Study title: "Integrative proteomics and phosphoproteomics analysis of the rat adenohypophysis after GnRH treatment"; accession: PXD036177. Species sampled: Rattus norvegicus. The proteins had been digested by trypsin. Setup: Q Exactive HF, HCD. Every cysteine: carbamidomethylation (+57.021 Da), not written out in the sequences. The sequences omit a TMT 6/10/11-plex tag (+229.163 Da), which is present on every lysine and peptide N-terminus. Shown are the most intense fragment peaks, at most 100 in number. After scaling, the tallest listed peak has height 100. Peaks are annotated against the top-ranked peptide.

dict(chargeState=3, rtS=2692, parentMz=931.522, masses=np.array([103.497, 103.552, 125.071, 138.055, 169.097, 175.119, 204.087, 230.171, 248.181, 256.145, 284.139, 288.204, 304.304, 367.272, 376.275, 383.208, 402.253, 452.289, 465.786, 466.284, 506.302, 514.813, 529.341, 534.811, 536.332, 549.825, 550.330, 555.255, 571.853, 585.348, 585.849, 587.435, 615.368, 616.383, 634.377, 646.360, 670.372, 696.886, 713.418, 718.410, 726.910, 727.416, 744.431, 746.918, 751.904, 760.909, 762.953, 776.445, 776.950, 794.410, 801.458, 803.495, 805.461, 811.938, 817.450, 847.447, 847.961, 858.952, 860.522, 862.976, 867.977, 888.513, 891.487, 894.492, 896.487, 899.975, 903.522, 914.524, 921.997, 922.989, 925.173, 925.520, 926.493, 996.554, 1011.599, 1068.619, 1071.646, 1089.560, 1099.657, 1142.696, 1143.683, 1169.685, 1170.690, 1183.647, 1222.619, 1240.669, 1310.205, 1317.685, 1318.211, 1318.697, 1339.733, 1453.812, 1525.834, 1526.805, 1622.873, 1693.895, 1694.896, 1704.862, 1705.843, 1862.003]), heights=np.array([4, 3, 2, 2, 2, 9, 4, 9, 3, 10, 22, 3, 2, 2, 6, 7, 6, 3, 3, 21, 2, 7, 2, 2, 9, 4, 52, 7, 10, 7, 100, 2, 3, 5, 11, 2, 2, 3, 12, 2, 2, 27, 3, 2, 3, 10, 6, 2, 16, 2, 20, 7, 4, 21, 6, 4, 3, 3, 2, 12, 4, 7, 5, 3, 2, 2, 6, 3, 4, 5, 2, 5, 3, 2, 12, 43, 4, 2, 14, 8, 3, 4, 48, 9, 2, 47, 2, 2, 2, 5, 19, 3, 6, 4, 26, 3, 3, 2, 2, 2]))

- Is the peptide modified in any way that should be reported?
  No modification to report.

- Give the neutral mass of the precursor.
  2791.544 Da, from (m/z − 1.00728) × 3.

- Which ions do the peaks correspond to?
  [(169.10, "int. PA"), (175.12, "y1"), (230.17, "whole tag"), (256.15, "int. PW-CO"), (284.14, "int. PW"), (288.20, "y2"), (383.21, "int. PWV"), (402.25, "b3(2+)"), (466.28, "b4(2+)"), (506.30, "y9(2+)"), (514.81, "b5(2+)"), (529.34, "y4"), (534.81, "y10(2+)"), (550.33, "b6(2+)"), (555.26, "int. PWVGD"), (585.85, "b7(2+)"), (587.44, "b1"), (616.38, "y5"), (634.38, "b8(2+)"), (670.37, "y13(2+)"), (718.41, "b9-H2O(2+)"), (727.42, "b9(2+)"), (744.43, "y6"), (776.95, "b10(2+)"), (801.46, "y7"), (803.50, "b3"), (805.46, "b11(2+)"), (811.94, "y15(2+)"), (847.45, "y16(2+)"), (862.98, "b12(2+)"), (891.49, "b13(2+)"), (922.99, "y18-NH3(2+)"), (925.52, "p-H2O(3+)"), (996.55, "b15(2+)"), (1011.60, "y9"), (1068.62, "y10"), (1099.66, "b6"), (1142.70, "a7"), (1170.69, "b7"), (1183.65, "y11"), (1240.67, "y12"), (1339.73, "y13"), (1453.81, "b9"), (1525.83, "y14"), (1622.87, "y15"), (1693.90, "y16"), (1694.90, "y16 M+1"), (1862.00, "y18")]

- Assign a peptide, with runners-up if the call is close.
  KSEQPAAPWVGDGPIGQSQLLR (prob. 99%)

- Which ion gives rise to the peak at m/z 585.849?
  m/z 585.849: b7(2+), the first 7 residues (KSEQPAA), charge 2+.

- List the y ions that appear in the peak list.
  y1, y2, y4, y5, y6, y7, y9, y10, y11, y12, y13, y14, y15, y16 and y18.